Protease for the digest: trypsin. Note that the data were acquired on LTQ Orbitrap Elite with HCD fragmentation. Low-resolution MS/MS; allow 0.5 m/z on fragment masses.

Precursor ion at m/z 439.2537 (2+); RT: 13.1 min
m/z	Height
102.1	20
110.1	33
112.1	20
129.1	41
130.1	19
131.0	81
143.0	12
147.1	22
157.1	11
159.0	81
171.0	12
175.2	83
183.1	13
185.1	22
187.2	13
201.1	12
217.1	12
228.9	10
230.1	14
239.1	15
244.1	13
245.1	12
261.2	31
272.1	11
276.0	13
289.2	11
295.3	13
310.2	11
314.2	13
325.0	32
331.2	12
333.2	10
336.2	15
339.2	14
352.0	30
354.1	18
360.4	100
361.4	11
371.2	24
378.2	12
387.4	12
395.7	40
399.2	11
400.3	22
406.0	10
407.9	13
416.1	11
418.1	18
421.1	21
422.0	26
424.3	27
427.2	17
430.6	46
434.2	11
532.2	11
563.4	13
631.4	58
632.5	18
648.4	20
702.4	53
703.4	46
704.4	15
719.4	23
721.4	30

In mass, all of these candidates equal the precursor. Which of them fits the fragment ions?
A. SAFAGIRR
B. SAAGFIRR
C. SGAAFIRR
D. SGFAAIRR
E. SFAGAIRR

The peptide is SAAGFIRR (B). A count of matched b and y ions gives 9 for A, 12 for B, 6 for C, 6 for D and 6 for E.

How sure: 99%
Annotation:
  131.0 a2
  157.1 y1-H2O
  159.0 b2
  175.2 y1
  230.1 b3
  314.2 y2-NH3
  325.0 y5++
  331.2 y2
  360.4 y6++
  395.7 y7++
  427.2 y3-NH3
  430.6 precursor-H2O++
  434.2 b5
  648.4 y5
  719.4 y6